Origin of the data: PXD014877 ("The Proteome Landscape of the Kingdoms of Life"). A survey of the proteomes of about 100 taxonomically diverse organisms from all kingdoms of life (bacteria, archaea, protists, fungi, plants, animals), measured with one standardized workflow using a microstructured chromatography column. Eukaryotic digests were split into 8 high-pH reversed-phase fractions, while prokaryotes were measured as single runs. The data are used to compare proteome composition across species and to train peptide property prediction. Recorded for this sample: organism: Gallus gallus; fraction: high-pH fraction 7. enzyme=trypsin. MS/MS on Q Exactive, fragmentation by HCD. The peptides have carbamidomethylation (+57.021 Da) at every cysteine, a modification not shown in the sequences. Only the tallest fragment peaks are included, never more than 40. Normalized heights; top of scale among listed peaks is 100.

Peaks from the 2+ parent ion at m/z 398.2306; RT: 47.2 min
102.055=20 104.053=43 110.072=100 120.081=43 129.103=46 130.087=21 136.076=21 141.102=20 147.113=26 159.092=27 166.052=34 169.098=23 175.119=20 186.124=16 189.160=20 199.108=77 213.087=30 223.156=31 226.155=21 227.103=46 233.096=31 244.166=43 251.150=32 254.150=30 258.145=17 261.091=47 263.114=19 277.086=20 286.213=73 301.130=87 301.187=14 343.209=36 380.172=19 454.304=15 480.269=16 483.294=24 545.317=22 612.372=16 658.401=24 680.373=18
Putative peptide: HLIMGPK
Conf.: near certain
Alternative assignments: none
Modified residues: none; Backbone bonds with an ion: 5 of 6; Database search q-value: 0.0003; Measured neutral mass: 794.447 Da
Labelled peaks: 104.053 (immonium M), 110.072 (immonium H), 129.103 (y1-H2O), 130.087 (y1-NH3), 147.113 (y1), 223.156 (a2), 226.155 (y2-H2O), 244.166 (y2), 251.150 (b2), 301.187 (y3), 545.317 (y5), 658.401 (y6)